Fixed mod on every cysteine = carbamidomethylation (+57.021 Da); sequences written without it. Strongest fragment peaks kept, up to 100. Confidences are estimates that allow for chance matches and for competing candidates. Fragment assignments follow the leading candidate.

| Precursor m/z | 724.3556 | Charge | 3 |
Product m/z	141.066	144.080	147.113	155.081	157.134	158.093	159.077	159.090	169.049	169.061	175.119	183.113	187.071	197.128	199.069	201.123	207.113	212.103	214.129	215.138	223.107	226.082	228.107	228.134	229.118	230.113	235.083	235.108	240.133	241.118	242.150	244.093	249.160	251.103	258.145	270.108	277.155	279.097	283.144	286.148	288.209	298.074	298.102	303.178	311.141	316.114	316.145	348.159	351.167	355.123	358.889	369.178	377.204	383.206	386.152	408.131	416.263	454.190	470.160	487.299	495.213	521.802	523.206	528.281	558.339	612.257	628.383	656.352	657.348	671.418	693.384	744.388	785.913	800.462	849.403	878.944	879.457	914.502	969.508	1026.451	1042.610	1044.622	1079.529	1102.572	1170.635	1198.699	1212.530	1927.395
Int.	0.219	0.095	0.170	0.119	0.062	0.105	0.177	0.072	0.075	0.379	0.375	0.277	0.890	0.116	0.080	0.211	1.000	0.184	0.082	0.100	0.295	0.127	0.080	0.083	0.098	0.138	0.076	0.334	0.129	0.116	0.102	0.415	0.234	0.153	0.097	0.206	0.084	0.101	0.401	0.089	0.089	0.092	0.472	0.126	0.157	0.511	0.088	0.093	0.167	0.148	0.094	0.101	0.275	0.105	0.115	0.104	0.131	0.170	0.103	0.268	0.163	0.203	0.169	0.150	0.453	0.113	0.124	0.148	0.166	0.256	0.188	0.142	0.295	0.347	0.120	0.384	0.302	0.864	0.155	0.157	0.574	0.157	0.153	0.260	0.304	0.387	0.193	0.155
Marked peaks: 187.071 (b2), 914.502 (y8), 1042.610 (y9), 316.114 (b3), 298.102 (b3-H2O), 558.339 (y5), 244.093 (int. NE), 1198.699 (y11), 878.944 (y17++), 169.061 (b2-H2O), 175.119 (y1), 800.462 (y7), 785.913 (y15++), 487.299 (y4), 671.418 (y6), 201.123 (int. EV-CO), 521.802 (y9++), 159.077 (a2), 454.190 (b5-H2O), 416.263 (y3), 226.082 (int. NE-H2O), 303.178 (y2), 158.093 (y1-NH3), 242.150 (int. LQ), 229.118 (int. EV), 286.148 (y2-NH3)
Best candidate: EGEVGEGEGEGVKNELAALQR
Confidence: near certain
Could also be: none
Mods: none; Precursor mass error: -2.4 ppm; Matched intensity: 45%; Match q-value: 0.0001; Neutral mass: 2170.045 Da; Stretches of unproven order: E1-G2, G5-E6, G7-E10, G11-V12

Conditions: Biological source: Madurella mycetomatis. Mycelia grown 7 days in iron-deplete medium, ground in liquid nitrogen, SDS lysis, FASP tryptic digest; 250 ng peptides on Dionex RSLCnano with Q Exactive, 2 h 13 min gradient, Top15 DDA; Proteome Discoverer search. Recorded for this sample: strain: MM55; material: mycelia; treatment: iron limitation; time: 7 days; medium: iron-deplete yeast nitrogen base with glucose and glutamine, pH 6.5; extract: SDS lysate, FASP tryptic digest. Peptides were produced with trypsin as the protease. For these measurements the instrument was Q Exactive and fragmentation was done by HCD.